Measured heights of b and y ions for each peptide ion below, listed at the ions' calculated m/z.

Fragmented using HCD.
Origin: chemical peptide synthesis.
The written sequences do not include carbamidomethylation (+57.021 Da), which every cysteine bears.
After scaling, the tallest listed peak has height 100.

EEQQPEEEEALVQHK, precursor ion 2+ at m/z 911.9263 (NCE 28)
> Ion at 147.113, int. 2 [y1]
> Ion at 259.092, int. 7 [b2]
> Ion at 284.172, int. 9 [y2]
> Ion at 387.151, int. 13 [b3]
> Ion at 412.230, int. 9 [y3]
> Ion at 511.299, int. 11 [y4]
> Ion at 515.210, int. 9 [b4]
> Ion at 624.383, int. 6 [y5]
> Ion at 654.825, int. 18 [y11++]
> Ion at 695.420, int. 2 [y6]
> Ion at 824.462, int. 6 [y7]
> Ion at 847.405, int. 7 [y14++]
> Ion at 953.505, int. 8 [y8]
> Ion at 1082.548, int. 10 [y9]
> Ion at 1199.470, int. 3 [b10]
> Ion at 1211.590, int. 5 [y10]
> Ion at 1308.643, int. 100 [y11]
> Ion at 1436.702, int. 2 [y12]

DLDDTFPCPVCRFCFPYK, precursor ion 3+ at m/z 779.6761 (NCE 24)
> Ion at 147.113, int. 2 [y1]
> Ion at 229.118, int. 18 [b2]
> Ion at 344.145, int. 9 [b3]
> Ion at 407.229, int. 4 [y3]
> Ion at 459.172, int. 5 [b4]
> Ion at 560.220, int. 10 [b5]
> Ion at 589.268, int. 1 [y8++]
> Ion at 687.328, int. 5 [y10++]
> Ion at 707.288, int. 5 [b6]
> Ion at 767.344, int. 5 [y11++]
> Ion at 815.870, int. 100 [y12++]
> Ion at 889.404, int. 33 [y13++]
> Ion at 939.928, int. 17 [y14++]
> Ion at 997.442, int. 18 [y15++]
> Ion at 1054.955, int. 41 [y16++]
> Ion at 1373.649, int. 2 [y10]

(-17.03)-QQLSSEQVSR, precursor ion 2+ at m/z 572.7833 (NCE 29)
> Ion at 175.119, int. 10 [y1]
> Ion at 240.098, int. 55 [b2]
> Ion at 262.151, int. 41 [y2]
> Ion at 353.182, int. 43 [b3]
> Ion at 361.219, int. 21 [y3]
> Ion at 396.696, int. 3 [y7++]
> Ion at 440.214, int. 24 [b4]
> Ion at 453.238, int. 8 [y8++]
> Ion at 489.278, int. 31 [y4]
> Ion at 618.321, int. 35 [y5]
> Ion at 656.289, int. 2 [b6]
> Ion at 705.353, int. 72 [y6]
> Ion at 784.347, int. 2 [b7]
> Ion at 792.385, int. 100 [y7]
> Ion at 883.416, int. 3 [b8]
> Ion at 905.469, int. 20 [y8]

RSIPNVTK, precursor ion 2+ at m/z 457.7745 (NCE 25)
> Ion at 147.113, int. 55 [y1]
> Ion at 227.642, int. 5 [b4++]
> Ion at 244.140, int. 1 [b2]
> Ion at 248.160, int. 80 [y2]
> Ion at 284.664, int. 10 [b5++]
> Ion at 334.198, int. 18 [b6++]
> Ion at 347.229, int. 8 [y3]
> Ion at 357.224, int. 25 [b3]
> Ion at 384.722, int. 29 [b7++]
> Ion at 461.272, int. 2 [y4]
> Ion at 558.325, int. 17 [y5]
> Ion at 568.320, int. 74 [b5]
> Ion at 667.389, int. 100 [b6]
> Ion at 671.409, int. 1 [y6]
> Ion at 758.441, int. 5 [y7]
> Ion at 768.436, int. 68 [b7]

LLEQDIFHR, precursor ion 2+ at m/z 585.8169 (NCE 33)
> Ion at 175.119, int. 60 [y1]
> Ion at 227.175, int. 29 [b2]
> Ion at 312.178, int. 12 [y2]
> Ion at 356.218, int. 9 [b3]
> Ion at 408.212, int. 12 [y6++]
> Ion at 459.246, int. 36 [y3]
> Ion at 529.275, int. 23 [y8++]
> Ion at 572.330, int. 33 [y4]
> Ion at 687.357, int. 35 [y5]
> Ion at 815.416, int. 64 [y6]
> Ion at 944.458, int. 100 [y7]
> Ion at 1057.542, int. 15 [y8]